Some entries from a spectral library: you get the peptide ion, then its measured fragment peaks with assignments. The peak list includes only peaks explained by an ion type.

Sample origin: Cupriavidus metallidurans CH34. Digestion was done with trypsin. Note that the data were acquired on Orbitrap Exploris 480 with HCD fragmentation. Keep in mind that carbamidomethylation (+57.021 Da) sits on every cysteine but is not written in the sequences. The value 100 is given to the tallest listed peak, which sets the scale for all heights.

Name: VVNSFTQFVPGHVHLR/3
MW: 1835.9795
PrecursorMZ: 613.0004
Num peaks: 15
171.149 55 a2
175.120 13 y1
199.144 19 b2
202.082 8 NS internal
214.119 6 VN internal
230.114 16 TQ internal
288.204 7 y2
331.198 6 y5 2+
349.151 7 NSF internal
377.182 9 FTQ internal
408.236 12 y7 2+
425.261 11 y3
815.463 100 y7
914.539 15 y8
1061.599 17 y9
ID confidence: 0.99